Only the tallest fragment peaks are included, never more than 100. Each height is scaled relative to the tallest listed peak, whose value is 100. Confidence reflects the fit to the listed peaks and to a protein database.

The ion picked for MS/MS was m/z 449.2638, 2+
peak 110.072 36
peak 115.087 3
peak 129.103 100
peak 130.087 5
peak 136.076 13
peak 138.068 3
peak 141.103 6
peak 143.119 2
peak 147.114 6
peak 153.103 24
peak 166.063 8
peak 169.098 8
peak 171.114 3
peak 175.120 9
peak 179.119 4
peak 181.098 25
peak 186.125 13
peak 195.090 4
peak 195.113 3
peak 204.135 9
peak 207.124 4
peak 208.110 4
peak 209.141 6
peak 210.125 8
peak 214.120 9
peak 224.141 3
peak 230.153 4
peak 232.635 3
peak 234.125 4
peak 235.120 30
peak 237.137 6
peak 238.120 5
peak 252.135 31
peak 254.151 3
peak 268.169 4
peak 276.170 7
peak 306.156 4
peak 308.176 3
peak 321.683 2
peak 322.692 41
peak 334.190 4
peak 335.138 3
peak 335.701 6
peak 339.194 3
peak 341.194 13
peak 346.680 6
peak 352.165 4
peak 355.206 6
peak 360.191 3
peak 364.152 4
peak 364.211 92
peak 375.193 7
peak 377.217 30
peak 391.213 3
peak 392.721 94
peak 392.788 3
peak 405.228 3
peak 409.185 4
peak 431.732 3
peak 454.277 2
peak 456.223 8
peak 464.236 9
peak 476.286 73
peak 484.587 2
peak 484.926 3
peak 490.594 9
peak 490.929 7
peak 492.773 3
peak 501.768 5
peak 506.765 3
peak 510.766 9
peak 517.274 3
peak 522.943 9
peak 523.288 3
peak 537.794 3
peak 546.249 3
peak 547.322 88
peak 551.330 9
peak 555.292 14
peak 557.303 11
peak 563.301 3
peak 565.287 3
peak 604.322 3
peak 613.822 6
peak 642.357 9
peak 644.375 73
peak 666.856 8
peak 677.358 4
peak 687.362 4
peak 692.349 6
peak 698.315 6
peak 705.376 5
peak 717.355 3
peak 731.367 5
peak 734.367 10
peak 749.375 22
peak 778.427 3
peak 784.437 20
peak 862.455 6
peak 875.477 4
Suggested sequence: LGT(-h2o)PAVTTR [90%]
Modified residues: dehydration on T3
Formula: C39H68N12O12
Calculated mass: 896.5080 Da
Precursor mass error: +5.7 ppm
Share of listed intensity explained: 53%
Bond coverage: 8 of 8
Organism: Acididesulfobacillus acetoxydans
Measured neutral mass: 896.513 Da
Peaks accounted for:
m/z 141.103: int(PA-28)
m/z 143.119: a2
m/z 153.103: b2-18
m/z 169.098: int(PA)
m/z 171.114: b2
m/z 175.120: y1
m/z 181.098: int(T(-h2o)P)
m/z 234.125: int(T(-h2o)PA-18)
m/z 238.120: int(GT(-h2o)P)
m/z 252.135: int(T(-h2o)PA)
m/z 254.151: b3
m/z 268.169: int(PAV)
m/z 276.170: y2
m/z 322.692: y6^2+
m/z 355.206: y7-18^2+
m/z 360.191: y3-17
m/z 364.211: y7^2+
m/z 377.217: y3
m/z 392.721: y8^2+
m/z 476.286: y4
m/z 547.322: y5
m/z 644.375: y6
m/z 784.437: y8

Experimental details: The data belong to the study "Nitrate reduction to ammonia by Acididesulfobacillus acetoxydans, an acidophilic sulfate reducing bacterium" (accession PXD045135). The sample derives from Acididesulfobacillus acetoxydans. Sample details: strain: DSM 29876; material: cells; medium: anoxic basal medium with glycerol and yeast extract; time: mid-exponential phase; treatment: sulfate as electron acceptor (20 mM sulfate). Protein digestion was performed with trypsin. Which instrument and fragmentation? Orbitrap Exploris 480 and HCD.